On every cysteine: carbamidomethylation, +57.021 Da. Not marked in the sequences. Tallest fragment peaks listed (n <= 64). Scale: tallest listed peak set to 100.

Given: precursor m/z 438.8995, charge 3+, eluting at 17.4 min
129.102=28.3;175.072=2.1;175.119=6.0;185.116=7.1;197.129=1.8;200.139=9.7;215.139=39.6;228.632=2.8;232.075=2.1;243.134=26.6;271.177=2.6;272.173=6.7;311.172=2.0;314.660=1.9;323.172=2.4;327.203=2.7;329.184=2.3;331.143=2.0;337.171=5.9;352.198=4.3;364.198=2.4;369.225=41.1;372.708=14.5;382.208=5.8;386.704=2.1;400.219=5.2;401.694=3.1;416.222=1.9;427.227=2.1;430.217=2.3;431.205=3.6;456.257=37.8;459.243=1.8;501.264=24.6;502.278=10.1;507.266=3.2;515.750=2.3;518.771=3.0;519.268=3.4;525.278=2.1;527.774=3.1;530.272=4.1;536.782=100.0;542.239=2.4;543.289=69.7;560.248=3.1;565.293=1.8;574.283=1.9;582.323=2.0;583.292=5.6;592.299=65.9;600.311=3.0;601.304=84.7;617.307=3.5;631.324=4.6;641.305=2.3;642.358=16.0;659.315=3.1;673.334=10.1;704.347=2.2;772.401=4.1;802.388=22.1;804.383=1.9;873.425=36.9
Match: IEAKACVSSPPR (prob. 0.99)
Precursor mass error: +0.4 ppm
Intensity explained: 84%
Residues the ladder does not order: none
Fragment annotation: 175.072 is int. SS | 175.119 is y1+ | 185.116 is y3++ | 200.139 is int. AK | 215.139 is a2+ | 228.632 is y4++ | 232.075 is int. AC | 243.134 is b2+ | 271.177 is int. AKA | 272.173 is y2+ | 311.172 is int. EAK-H2O | 329.184 is int. EAK | 331.143 is int. ACV | 337.171 is b6++ | 352.198 is y3-NH3+ | 369.225 is y3+ | 386.704 is b7++ | 400.219 is int. EAKA | 401.694 is y7++ | 430.217 is b8++ | 431.205 is int. AKAC | 456.257 is y4+ | 501.264 is y9++ | 525.278 is y5-H2O+ | 527.774 is y10-H2O++ | 536.782 is y10++ | 543.289 is y5+ | 592.299 is y11-H2O++ | 601.304 is y11++ | 642.358 is y6+ | 673.334 is b6+ | 772.401 is b7+ | 802.388 is y7+ | 873.425 is y8+

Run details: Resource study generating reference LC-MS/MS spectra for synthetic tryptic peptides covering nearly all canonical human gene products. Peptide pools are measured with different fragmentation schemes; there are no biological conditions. The sample: run type: standard. Dissociation method: HCD. Material: synthetic peptides.